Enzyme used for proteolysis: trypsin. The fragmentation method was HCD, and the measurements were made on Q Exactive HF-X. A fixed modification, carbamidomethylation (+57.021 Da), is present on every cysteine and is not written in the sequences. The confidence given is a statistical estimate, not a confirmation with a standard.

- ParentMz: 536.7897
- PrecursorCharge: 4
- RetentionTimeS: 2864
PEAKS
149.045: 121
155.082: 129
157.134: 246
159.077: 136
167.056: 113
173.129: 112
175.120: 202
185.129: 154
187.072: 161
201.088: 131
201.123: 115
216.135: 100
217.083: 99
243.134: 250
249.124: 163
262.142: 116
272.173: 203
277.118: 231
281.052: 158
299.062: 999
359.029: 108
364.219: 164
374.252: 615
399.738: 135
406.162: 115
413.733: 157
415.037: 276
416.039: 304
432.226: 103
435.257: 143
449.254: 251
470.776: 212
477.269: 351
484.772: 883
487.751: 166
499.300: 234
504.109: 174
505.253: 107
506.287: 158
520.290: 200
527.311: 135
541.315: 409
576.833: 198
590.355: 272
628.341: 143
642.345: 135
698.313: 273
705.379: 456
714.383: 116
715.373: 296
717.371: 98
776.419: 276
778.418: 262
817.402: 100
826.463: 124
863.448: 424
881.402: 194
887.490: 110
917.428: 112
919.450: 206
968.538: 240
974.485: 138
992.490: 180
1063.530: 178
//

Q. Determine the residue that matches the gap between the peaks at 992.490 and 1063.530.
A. The observed gap, 71.040, agrees with the residue mass of alanine (A), 71.037.

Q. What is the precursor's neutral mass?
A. Applying (m/z − 1.00728) × 4 yields 2143.130 Da.

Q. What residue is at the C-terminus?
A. Lysine, K.

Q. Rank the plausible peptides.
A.
* MRKPELAAAIAQ(+0.98)SADLSKDK	almost certain, 99%

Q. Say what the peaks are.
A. 262.142: y2; 413.733: b7²⁺; 432.226: y8²⁺; 449.254: b8²⁺; 477.269: y4; 484.772: b9²⁺; 541.315: b10²⁺; 576.833: b11²⁺; 590.355: y5; 628.341: b18³⁺; 642.345: b5; 705.379: y6; 776.419: y7; 826.463: b7; 863.448: y8; 968.538: b9; 974.485: y9-H2O; 992.490: y9; 1063.530: y10

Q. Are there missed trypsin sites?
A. 2 skipped, after R2 and K18.

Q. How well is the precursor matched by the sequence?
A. theoretical_mz=536.7900; error=-0.5 ppm.